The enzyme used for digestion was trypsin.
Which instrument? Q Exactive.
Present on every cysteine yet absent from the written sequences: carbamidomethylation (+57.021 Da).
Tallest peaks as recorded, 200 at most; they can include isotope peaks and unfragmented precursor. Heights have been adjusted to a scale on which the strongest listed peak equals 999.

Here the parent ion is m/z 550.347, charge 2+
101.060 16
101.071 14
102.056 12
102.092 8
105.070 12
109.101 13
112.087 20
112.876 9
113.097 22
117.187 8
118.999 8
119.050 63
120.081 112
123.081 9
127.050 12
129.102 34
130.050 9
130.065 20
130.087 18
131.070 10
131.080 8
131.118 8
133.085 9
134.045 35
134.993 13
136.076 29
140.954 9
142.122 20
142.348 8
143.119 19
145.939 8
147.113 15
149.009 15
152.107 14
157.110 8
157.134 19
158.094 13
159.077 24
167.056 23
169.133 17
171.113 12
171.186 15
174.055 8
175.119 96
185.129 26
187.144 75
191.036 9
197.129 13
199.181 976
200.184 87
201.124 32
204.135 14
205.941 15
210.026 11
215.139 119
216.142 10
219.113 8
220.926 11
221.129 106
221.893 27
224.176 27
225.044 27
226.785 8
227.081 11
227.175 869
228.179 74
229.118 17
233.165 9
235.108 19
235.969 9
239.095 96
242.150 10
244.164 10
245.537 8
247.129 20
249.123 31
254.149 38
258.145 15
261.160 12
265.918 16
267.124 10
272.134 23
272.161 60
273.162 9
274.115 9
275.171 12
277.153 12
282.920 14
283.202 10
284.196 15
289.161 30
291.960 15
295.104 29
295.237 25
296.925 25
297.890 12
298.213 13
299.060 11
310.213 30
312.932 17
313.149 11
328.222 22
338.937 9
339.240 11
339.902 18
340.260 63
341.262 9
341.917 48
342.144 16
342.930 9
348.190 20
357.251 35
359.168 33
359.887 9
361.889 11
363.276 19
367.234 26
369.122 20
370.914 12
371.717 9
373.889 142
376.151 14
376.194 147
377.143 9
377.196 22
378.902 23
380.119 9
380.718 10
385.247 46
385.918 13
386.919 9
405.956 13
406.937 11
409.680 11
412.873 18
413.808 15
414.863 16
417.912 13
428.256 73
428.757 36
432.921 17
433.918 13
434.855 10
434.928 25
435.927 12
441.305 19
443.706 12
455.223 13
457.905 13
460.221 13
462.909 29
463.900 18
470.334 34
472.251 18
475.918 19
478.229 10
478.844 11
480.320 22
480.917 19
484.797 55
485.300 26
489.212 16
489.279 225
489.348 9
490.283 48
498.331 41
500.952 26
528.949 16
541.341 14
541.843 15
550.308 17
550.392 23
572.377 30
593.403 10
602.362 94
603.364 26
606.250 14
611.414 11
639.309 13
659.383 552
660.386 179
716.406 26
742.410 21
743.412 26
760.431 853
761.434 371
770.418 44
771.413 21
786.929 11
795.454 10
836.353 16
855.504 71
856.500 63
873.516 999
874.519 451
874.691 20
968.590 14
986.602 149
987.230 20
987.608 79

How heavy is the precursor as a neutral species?
1098.679 Da, which is the difference m/z − 1.00728 multiplied by 2.

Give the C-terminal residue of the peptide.
Arginine, symbol R.

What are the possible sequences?
ILLTGLLSNR - 99%

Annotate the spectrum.
112.087 [Imm-R-NH3]; 131.080 [TG-CO internal]; 143.119 [GL-CO internal]; 157.110 [y1-H2O]; 158.094 [y1-NH3]; 159.077 [TG internal]; 171.113 [GL internal]; 175.119 [y1]; 187.144 [LT-CO internal]; 197.129 [LT-H2O internal]; 199.181 [a2]; 200.184 [a2 M+1]; 201.124 [LS internal]; 215.139 [LT internal]; 216.142 [LT internal M+1]; 227.175 [b2]; 228.179 [b2 M+1]; 254.149 [LTG-H2O internal]; 272.134 [y2-NH3]; 272.161 [LTG internal]; 273.162 [LTG internal M+1]; 284.196 [GLL internal]; 289.161 [y2]; 310.213 [LLT-H2O internal]; 328.222 [LLT internal]; 340.260 [b3]; 341.262 [b3 M+1]; 359.168 [y3-NH3]; 371.717 [y7-H2O++]; 376.194 [y3]; 377.196 [y3 M+1]; 380.718 [y7++]; 385.247 [LLTG internal]; 428.256 [y8-H2O++]; 428.757 [y8-H2O++ M+1]; 441.305 [b4]; 470.334 [a5]; 472.251 [y4-NH3]; 480.320 [b5-H2O]; 484.797 [y9-H2O++]; 485.300 [y9-H2O++ M+1]; 489.279 [y4]; 490.283 [y4 M+1]; 498.331 [b5]; 541.341 [prec-H2O++]; 541.843 [prec-H2O++ M+1]; 593.403 [b6-H2O]; 602.362 [y5]; 603.364 [y5 M+1]; 611.414 [b6]; 659.383 [y6]; 660.386 [y6 M+1]; 743.412 [y7-NH3]; 760.431 [y7]; 761.434 [y7 M+1]; 855.504 [y8-H2O]; 856.500 [y8-H2O M+1]; 873.516 [y8]; 874.519 [y8 M+1]; 968.590 [y9-H2O]; 986.602 [y9]; 987.608 [y9 M+1]

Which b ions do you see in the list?
b2, b3, b4, b5 and b6.

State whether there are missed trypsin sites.
None.